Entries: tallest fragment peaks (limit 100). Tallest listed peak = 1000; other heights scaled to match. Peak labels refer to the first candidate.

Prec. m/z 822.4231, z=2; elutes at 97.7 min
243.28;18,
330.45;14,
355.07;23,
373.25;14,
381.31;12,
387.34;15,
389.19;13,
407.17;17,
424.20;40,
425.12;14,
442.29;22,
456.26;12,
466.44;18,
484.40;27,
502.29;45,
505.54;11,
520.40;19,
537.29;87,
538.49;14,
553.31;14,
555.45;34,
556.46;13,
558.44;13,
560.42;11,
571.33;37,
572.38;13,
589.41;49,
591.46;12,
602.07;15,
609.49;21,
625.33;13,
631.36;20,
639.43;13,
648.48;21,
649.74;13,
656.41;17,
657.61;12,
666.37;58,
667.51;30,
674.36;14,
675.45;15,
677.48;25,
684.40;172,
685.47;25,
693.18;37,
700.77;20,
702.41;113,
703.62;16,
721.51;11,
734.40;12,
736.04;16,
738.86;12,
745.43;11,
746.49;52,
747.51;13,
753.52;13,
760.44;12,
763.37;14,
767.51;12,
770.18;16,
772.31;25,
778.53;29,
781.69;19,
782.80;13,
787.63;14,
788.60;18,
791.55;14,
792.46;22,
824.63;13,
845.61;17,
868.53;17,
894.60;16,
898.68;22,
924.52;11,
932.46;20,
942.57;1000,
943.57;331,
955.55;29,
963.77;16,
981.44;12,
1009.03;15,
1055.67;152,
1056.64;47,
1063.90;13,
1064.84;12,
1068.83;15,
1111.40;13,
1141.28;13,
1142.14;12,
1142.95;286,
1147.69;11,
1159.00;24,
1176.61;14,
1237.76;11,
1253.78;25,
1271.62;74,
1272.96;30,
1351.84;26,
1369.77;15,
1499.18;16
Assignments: y6 746.49, y8 +PV 942.57, y9 +L 1055.67, y10 +S 1142.95, y11 +E 1271.62, y12++ +L 693.18, b6 589.41, b7 +L 702.41, b9 +PV 898.68, y11-H2O 1253.78, b4-H2O 355.07, b6-H2O 571.33, b7-H2O 684.40, b6-H2O isotope 572.38, b7-H2O isotope 685.47, y6 isotope 747.51, y8 isotope 943.57, y9 isotope 1056.64
Assignment: DGSLESLPVDELIEK
Probability correct: 99%
Calculated monoisotopic mass: 1642.8301 Da | Backbone bonds with an ion: 6 of 14 | Residues whose order the peaks leave open: D1-S3, P8-V9, D10-K15

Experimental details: The study's record names Triticum aestivum and [Pennisetum] glaucum subsp. monodii. Recorded for this sample: extract: total protein, SDS-PAGE pre-fractionated, in-gel tryptic digest. The digestion used trypsin. Fragment spectra were generated by CID and measured on LTQ Orbitrap Elite. Fragment tolerance: 0.5 m/z.